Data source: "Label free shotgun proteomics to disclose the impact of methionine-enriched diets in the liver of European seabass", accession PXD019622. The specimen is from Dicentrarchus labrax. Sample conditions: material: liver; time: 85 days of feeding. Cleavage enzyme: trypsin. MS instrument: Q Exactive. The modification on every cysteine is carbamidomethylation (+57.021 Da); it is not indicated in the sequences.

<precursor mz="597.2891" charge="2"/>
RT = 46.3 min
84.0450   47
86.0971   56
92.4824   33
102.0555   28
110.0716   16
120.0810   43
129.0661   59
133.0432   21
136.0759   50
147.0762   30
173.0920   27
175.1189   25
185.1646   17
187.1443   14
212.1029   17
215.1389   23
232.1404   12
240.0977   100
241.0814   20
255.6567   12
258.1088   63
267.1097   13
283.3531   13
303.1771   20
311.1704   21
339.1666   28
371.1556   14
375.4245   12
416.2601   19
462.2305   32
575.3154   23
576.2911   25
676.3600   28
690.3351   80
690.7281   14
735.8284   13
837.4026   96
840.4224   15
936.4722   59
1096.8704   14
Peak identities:
240.10: b2-H2O
258.11: b2
936.47: y7
86.10: L/I immonium
84.05: E-H2O immonium
120.08: F immonium
102.06: E immonium
175.12: y1
133.04: C(cam) immonium
241.08: b2-NH3
Putative peptide: QEIINFNCR
Chance of being right: 85%
Chemical formula: C50H80N16O16S; Monoisotopic mass: 1192.5659 Da; Intensity explained: 37%; Cleavages seen: 2 of 8; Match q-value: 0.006; Precursor neutral mass: 1192.564 Da; Order taken from the database: Q1-E2, I3-C8